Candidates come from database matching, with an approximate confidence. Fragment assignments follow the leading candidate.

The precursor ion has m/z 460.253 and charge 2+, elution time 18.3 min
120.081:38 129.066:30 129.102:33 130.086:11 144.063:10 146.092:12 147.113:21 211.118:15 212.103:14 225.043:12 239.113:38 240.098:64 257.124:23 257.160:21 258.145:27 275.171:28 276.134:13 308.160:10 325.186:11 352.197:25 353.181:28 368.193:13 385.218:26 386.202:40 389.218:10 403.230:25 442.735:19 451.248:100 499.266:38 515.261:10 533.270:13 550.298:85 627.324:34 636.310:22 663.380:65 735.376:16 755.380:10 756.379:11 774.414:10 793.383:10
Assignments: 147.113 (y1 +K); 275.171 (y2 +Q); 403.230 (y3 +Q); 550.298 (y4 +F); 663.380 (y5 +L); 257.124 (b2 +QQ); 129.102 (y1-18); 130.086 (y1-17); 257.160 (y2-18); 258.145 (y2-17); 385.218 (y3-18); 386.202 (y3-17); 533.270 (y4-17); 774.414 (y6-17); 239.113 (b2-18); 240.098 (b2-17); 352.197 (b3-18); 353.181 (b3-17); 499.266 (b4-18); 627.324 (b5-18); 755.380 (b6-18); 451.248 (precursor-18(2+)); 276.134 (internal FQ); 389.218 (internal QLF); 120.081 (imm F)
Rank 1: QQLFQQK
Posterior probability: 50%
Not ruled out: QQIFQQK (50%)
These differ only by I and L, which have the same mass.
Neutral mass: 918.491 Da

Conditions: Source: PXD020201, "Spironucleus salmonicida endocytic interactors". The material is from Spironucleus salmonicida. Recorded for this sample: extract: native anti-HA co-immunoprecipitation eluate. Proteins were cut into peptides with trypsin. Instrument of acquisition: Orbitrap Fusion Lumos.